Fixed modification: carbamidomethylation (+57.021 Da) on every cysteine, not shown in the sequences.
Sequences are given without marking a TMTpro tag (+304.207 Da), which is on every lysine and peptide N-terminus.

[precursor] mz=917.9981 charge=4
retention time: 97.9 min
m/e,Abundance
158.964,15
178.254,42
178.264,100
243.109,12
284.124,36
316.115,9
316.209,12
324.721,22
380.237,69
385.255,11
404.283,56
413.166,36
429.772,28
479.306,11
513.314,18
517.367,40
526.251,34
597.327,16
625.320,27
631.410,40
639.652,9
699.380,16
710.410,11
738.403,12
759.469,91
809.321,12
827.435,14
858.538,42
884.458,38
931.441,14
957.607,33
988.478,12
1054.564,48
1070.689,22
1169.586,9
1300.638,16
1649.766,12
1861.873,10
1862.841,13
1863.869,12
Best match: VLNQVVLPGEELVLPDHEDVDGLGGAGEQPLR (0.99)
Modifications: only the fixed ones
Calculated mass: 3667.9382 Da
Mass error: +6.8 ppm
Bonds covered: 15 of 31
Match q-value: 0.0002
Source protein: Exosome complex component RRP40 (Exosc3, Q7TQK4)
Organism: Mus musculus
Fragment matches: 243.109 NQ internal; 284.124 PGE internal; 316.115 GEE internal; 385.255 y3; 404.283 b1; 413.166 PGEE internal; 513.314 y4; 517.367 b2; 526.251 PGEEL internal; 625.320 PGEELV internal; 631.410 b3; 699.380 y6; 759.469 b4; 827.435 y8; 858.538 b5; 884.458 y9; 931.441 y18(2+); 957.607 b6; 1054.564 y11; 1070.689 b7; 1169.586 y12; 1861.873 y18

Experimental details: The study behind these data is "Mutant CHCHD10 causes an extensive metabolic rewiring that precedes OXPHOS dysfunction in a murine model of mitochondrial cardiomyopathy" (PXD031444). Species sampled: Mus musculus. Sample details: material: heart. Proteins were digested with trypsin. Spectra were recorded on Orbitrap Fusion Lumos using HCD fragmentation.